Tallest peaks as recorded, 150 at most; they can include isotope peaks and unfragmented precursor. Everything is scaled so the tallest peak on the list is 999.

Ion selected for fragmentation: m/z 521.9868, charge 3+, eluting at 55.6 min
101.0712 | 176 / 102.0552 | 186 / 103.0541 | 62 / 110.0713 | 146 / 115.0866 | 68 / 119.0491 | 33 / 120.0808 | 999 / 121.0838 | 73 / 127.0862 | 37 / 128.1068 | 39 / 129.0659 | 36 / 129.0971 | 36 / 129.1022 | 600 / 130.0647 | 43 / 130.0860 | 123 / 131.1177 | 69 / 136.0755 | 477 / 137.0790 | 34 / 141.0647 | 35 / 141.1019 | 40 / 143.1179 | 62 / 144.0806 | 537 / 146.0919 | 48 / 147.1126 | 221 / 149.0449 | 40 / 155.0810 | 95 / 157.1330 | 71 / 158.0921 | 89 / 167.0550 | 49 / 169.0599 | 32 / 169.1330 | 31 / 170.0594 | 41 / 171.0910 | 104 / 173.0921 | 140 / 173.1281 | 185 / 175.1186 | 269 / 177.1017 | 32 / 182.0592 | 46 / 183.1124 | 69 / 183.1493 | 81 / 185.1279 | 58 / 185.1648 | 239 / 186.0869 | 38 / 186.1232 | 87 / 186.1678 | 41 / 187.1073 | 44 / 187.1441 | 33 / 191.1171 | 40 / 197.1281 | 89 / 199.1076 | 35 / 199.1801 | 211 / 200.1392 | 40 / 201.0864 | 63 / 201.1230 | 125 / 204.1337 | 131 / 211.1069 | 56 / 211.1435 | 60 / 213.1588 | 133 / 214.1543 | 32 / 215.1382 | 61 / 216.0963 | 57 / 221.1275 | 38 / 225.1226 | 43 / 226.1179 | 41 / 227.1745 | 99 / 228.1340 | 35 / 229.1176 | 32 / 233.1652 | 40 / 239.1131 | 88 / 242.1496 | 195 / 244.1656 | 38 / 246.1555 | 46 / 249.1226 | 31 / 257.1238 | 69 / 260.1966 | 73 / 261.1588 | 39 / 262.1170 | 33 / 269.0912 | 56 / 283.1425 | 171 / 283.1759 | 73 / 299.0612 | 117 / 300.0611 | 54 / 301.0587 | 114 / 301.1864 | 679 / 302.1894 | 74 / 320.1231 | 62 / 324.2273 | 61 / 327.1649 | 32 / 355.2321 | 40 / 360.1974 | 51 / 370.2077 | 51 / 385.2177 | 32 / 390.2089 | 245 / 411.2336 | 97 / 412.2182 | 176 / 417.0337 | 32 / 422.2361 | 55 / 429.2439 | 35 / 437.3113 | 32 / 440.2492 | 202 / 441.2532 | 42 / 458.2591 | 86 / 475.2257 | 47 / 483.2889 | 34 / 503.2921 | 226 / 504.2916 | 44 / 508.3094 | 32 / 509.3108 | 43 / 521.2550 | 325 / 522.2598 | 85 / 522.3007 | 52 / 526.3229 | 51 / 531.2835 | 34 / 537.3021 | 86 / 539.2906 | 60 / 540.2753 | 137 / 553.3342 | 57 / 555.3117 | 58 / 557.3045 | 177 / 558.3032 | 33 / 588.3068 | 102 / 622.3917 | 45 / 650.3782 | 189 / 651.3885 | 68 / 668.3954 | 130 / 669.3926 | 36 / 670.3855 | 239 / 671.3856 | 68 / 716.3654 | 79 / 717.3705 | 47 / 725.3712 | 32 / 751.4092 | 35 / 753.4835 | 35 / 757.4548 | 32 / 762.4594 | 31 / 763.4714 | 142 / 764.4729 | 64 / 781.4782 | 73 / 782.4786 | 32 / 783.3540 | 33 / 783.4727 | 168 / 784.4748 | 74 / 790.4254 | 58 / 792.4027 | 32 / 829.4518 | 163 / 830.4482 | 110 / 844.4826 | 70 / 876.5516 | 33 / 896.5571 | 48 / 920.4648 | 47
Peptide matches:
#1 ESKIPILLIQQPGK - 99%
Theoretical neutral mass: 1562.9396 Da
Share of listed intensity explained: 36%
Backbone bonds with an ion: 11 of 13
Taxon: Mus musculus
Stretches of unproven order: E1-K3
Peak assignments:
mz,ion
301.1864,y3
129.1022,y1-H2O
670.3855,y6
147.1126,y1
440.2492,b4-H2O
650.3782,b6-H2O
102.0552,a1
557.3045,y5
412.2182,y4-NH3
101.0712,immonium Q
783.4727,y7
763.4714,b7-H2O
173.0921,b3++
540.2753,y5-NH3
204.1337,y2
668.3954,b6
130.0860,y1-NH3
411.2336,y4-H2O
186.1232,y2-H2O
458.2591,b4
537.3021,b5-H2O
302.1894,y3 isotope
784.4748,y7 isotope
283.1759,y3-H2O
781.4782,b7
671.3856,y6 isotope
764.4729,b7-H2O isotope
324.2273,int. IPI
555.3117,b5
370.2077,int. IQQ
896.5571,y8
187.1073,y2-NH3
441.2532,b4-H2O isotope
355.2321,int. LIQ
669.3926,b6 isotope
753.4835,a7
429.2439,y4
483.2889,int. LIQQ
876.5516,b8-H2O
558.3032,y5 isotope
327.1649,b3-H2O
437.3113,int. IPIL
782.4786,precursor++

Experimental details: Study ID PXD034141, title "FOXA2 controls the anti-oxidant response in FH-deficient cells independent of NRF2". In terms of species, the sample is from Mus musculus. Sample details: strain: Fh1-/- clone 1 cell line; material: cells; genotype: Fh1 knockout; time: 48 hours culture; extract: RIME immunoprecipitation, on-bead tryptic digest. Proteolytic enzyme: trypsin. Instrument: Q Exactive HF, HCD.